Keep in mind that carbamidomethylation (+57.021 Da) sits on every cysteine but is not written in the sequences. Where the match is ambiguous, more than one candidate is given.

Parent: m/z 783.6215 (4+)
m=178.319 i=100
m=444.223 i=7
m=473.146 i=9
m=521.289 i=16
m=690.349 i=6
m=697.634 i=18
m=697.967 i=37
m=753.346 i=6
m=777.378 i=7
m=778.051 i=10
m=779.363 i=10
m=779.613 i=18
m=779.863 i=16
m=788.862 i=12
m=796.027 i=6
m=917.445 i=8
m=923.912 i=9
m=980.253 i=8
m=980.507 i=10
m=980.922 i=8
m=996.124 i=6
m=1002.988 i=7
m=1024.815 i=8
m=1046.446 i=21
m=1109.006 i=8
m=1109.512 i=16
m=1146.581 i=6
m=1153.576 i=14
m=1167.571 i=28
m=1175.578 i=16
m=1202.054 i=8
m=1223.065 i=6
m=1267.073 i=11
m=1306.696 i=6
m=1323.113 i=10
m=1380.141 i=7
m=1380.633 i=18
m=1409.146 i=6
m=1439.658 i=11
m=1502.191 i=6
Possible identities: {"THLFGDLDHSMFSAGPDDFPVVELNGWK": "90%"}
Modifications: none; Formula: C143H203N35O43S; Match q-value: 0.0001; Measured neutral mass: 3130.457 Da; Order not shown by the fragments: T1-D6, L7-D8, H9-S13, G15-D18, P20-V22, E23-L24, G26-K28
Peaks accounted for: 521.289 y9++, 1109.006 z20++, 1223.065 z22++ +LD, 697.634 b19+++, 796.027 b22+++ +PVV, 753.346 c13++, 788.862 c14++ +A, 980.922 c18++, 1202.054 c22++, 1323.113 c24++ +EL, 1380.141 c25++ +N, 779.363 parent-NH3++++, 697.967 b19+++ iso1, 779.613 parent-NH3++++ iso1, 779.863 parent-NH3++++ iso2, 1109.512 z20++ iso1, 1380.633 c25++ iso1

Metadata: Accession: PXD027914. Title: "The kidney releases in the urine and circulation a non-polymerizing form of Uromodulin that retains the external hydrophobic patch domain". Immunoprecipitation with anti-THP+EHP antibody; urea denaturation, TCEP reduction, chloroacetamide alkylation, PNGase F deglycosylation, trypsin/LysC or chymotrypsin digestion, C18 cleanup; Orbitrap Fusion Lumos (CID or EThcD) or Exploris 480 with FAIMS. Experimental condition: organism: Homo sapiens; method: Orbitrap Fusion Lumos, trypsin digest, EThcD. The digesting enzyme was trypsin. How were the ions fragmented? By EThcD.